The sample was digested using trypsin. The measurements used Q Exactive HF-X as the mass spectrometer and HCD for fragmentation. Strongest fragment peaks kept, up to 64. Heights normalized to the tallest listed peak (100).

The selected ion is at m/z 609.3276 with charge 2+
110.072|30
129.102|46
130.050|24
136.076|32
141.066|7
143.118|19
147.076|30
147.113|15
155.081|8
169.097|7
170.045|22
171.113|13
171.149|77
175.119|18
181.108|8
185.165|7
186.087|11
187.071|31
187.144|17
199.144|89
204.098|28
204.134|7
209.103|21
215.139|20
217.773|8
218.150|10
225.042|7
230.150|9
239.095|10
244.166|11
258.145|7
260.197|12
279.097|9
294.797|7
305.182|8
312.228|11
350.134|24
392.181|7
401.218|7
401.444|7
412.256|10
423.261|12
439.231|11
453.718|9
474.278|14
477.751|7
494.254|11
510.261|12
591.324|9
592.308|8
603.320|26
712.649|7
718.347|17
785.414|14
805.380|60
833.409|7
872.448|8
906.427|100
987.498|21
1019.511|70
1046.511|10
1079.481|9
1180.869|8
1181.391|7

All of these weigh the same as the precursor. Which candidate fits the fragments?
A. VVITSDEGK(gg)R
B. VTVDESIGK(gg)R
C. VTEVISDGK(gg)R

The answer is A. b and y ions that find a matching peak: 11 for A, 2 for B and 2 for C.

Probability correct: 99%
Assigned peaks:
906.427 y7
199.144 b2
171.149 a2
1019.511 y8
805.380 y6
187.071 int EG
603.320 y4
215.139 int IT
175.119 y1
718.347 y5
187.144 int IT-CO
474.278 y3
510.261 y8++
312.228 b3
453.718 y7++
Probably mixed in: GLSSSGSAASPAPK (2+), giving y1 147.113, b2 171.113, y2 244.166, b3 258.145, y4 412.256, y9 785.414, y10 872.448, y12 1046.511